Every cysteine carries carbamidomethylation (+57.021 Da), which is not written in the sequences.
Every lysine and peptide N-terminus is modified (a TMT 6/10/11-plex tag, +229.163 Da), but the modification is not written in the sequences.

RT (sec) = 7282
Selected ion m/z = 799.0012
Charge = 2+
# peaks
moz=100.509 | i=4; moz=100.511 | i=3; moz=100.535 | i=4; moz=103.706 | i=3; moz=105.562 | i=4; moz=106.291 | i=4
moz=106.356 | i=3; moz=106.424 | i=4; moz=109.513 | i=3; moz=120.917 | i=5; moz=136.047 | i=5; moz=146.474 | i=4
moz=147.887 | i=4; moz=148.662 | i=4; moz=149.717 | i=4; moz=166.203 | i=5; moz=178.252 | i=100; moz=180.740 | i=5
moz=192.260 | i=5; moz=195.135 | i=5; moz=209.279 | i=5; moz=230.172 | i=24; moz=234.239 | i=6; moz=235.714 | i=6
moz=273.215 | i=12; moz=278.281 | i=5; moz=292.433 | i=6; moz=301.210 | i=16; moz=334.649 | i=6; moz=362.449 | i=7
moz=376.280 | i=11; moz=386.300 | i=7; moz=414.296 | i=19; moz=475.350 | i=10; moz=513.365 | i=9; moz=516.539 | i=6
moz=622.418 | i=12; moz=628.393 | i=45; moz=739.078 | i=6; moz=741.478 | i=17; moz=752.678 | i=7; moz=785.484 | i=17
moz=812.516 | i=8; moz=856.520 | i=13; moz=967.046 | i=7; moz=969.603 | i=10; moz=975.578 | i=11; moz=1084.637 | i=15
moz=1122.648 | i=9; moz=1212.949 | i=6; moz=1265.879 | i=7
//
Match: ALVDLAYFVK (0.99)
PTMs: only the fixed ones; Theoretical neutral mass: 1595.9693 Da; Error: +11.6 ppm; Intensity explained: 50%; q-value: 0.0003; Source protein: Polyprenyl synthetase (Dhaf_3361, B8G2M9); Organism: Desulfitobacterium hafniense; Precursor neutral mass: 1595.988 Da
Peak labels:
230.17: tag ion
273.22: a1
301.21: b1
376.28: y1
386.30: a2
414.30: b2
475.35: y2
513.37: b3
622.42: y3
628.39: b4
741.48: b5
785.48: y4
812.52: b6
856.52: y5
969.60: y6
975.58: b7
1084.64: y7
1122.65: b8

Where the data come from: This one is from Desulfitobacterium hafniense DCB-2. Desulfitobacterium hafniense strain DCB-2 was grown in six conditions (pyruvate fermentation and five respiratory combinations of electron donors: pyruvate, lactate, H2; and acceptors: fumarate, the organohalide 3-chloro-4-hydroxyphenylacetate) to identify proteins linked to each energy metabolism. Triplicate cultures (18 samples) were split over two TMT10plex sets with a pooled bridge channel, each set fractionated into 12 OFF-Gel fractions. Experimental condition: strain: DCB-2; material: cells; extract: OFF-Gel peptide fraction; fraction: 05. Digestion was done with trypsin. Which instrument and fragmentation? Orbitrap Fusion Lumos and HCD.